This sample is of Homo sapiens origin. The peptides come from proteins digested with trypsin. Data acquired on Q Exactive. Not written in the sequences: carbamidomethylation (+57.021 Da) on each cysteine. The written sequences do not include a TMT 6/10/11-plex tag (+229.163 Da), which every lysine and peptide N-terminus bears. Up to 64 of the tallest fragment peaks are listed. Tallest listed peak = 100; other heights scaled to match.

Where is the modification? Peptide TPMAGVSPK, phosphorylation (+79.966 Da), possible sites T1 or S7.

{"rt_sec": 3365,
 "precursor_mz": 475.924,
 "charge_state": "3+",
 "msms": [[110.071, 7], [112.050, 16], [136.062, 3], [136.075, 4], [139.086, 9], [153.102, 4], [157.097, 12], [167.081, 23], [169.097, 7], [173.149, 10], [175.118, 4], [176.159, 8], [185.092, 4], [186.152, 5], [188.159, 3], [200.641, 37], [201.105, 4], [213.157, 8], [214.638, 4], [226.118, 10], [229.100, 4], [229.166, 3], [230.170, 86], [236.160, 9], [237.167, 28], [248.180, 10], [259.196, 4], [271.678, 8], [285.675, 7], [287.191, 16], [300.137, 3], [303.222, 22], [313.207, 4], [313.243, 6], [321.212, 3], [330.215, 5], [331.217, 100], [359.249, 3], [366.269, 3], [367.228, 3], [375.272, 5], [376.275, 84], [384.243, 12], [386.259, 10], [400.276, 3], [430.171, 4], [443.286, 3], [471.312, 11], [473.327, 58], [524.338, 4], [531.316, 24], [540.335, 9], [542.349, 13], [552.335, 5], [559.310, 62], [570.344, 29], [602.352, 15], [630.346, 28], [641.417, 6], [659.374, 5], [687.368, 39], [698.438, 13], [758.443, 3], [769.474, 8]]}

Evidence: b1+ at 331.217, b3+ at 559.310 and b5+ at 687.368. Fits S7. Does not fit T1. The modified site is S7, giving TPMAGVS[Phospho]PK.

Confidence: near certain
Identified fragments:
y1+: 376.275
y2+: 473.327
y2++: 237.167
b1+: 331.217
b3+: 559.310
b4+: 630.346
b5+: 687.368
y1-NH3+: 359.249
y3-H3PO4+: 542.349
y3-H3PO4++: 271.678
y4-H3PO4+: 641.417
y4-H3PO4++: 321.212
y5-H3PO4+: 698.438
y6-H3PO4+: 769.474
a1+: 303.222
a2+: 400.276
a3+: 531.316
a4+: 602.352
a5+: 659.374
int. GV: 157.097
int. PM-CO: 201.105
int. PM: 229.100
int. PMA: 300.137
cleaved tag: 230.170